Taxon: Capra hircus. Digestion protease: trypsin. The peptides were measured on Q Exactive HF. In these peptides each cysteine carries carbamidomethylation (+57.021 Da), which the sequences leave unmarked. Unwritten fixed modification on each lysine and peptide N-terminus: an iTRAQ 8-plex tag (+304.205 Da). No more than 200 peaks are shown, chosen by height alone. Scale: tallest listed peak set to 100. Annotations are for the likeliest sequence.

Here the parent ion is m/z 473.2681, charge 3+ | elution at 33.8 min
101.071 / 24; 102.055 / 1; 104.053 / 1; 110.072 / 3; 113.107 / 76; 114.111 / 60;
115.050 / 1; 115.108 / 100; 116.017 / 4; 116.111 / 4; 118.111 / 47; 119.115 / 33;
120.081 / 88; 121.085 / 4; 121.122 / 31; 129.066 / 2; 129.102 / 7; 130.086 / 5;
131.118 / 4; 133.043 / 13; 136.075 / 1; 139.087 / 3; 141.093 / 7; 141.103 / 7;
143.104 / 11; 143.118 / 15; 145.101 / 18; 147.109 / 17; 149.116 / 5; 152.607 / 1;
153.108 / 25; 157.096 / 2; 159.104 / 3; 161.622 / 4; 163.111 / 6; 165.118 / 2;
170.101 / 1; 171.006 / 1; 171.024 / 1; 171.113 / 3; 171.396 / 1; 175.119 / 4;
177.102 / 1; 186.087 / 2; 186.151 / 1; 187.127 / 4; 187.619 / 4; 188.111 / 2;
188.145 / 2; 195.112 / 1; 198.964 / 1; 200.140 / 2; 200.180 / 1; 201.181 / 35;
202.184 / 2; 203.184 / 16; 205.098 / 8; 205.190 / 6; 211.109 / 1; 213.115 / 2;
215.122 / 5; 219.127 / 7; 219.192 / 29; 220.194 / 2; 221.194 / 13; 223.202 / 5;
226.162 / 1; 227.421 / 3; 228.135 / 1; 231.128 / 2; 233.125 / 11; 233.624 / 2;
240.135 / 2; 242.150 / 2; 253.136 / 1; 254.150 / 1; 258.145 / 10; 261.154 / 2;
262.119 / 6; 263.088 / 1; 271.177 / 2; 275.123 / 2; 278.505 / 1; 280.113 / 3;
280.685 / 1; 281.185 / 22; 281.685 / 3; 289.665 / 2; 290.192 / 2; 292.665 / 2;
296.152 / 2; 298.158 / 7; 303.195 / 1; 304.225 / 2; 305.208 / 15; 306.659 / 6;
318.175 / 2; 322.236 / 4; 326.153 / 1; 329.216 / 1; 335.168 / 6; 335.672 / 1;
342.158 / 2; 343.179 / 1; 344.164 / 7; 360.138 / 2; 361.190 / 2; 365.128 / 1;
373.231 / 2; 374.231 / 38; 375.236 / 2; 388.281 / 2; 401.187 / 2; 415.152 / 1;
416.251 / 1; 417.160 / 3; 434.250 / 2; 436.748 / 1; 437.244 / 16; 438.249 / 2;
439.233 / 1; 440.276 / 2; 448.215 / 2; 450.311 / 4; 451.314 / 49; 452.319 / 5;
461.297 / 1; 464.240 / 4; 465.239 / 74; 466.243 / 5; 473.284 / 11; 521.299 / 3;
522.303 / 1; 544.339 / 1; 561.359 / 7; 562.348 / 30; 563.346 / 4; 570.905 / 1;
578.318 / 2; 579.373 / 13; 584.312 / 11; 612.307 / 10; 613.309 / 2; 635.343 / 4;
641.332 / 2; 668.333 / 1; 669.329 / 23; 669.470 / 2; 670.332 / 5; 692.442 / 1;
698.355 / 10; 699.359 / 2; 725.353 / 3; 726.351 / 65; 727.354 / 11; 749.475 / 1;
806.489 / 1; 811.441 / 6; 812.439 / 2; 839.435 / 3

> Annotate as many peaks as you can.
451.314: y1 +K, 226.162: y1^2, 579.373: y2 +Q, 290.192: y2^2, 749.475: y4 +GL, 465.239: b1 +C, 612.307: b2 +F, 669.329: b3 +G, 726.351: b4 +G, 839.435: b5 +L, 561.359: y2-H2O, 562.348: y2-NH3, 437.244: a1, 584.312: a2, 641.332: a3, 698.355: a4, 811.441: a5, 228.135: int GGL, 262.119: int FGG, 101.071: immonium Q, 133.043: immonium C(cam), 305.208: whole tag, 113.107: reporter ion, 114.111: reporter ion, 115.108: reporter ion, 116.111: reporter ion, 118.111: reporter ion, 119.115: reporter ion, 121.122: reporter ion, 438.249: a1 isotope, 452.319: y1 isotope, 466.243: b1 isotope, 563.346: y2-NH3 isotope, 613.309: b2 isotope, 670.332: b3 isotope, 699.359: a4 isotope, 727.354: b4 isotope, 812.439: a5 isotope

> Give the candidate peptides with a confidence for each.
CFGGLQK, strong, 90%

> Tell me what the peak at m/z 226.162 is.
m/z 226.162, ion y1^2, the last residue (K), charge 2+.

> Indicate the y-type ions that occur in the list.
y1, y2 and y4.